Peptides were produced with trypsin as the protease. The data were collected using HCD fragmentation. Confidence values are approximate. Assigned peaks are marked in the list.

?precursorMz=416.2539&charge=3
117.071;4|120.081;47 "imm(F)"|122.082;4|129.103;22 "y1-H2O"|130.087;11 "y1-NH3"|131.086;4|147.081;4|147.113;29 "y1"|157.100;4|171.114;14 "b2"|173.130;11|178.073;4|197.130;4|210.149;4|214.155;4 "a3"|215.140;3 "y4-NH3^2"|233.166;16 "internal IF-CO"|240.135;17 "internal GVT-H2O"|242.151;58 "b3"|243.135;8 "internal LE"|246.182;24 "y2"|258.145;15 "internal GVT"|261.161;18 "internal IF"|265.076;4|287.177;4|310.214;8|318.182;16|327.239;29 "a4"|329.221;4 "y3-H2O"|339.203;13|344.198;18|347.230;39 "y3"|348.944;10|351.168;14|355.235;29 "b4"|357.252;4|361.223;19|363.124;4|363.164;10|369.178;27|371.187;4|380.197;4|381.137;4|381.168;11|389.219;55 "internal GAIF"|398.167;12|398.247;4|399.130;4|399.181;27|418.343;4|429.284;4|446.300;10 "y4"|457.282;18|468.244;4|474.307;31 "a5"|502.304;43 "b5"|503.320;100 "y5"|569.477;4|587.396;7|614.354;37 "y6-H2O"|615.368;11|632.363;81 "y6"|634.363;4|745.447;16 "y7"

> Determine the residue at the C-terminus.
Residue: lysine (K).

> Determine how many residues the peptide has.
The peptide is 12 residues long.

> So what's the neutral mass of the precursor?
The expression (m/z − 1.00728) × 3 evaluates to 1245.740 Da.

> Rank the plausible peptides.
LGAIFLEGVTVK
P(correct): 99%
Close rivals: none in contention

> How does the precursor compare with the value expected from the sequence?
Theoretical m/z 416.2517; mass error +5.3 ppm.

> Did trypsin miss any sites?
No, none.

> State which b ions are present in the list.
b2, b3, b4 and b5.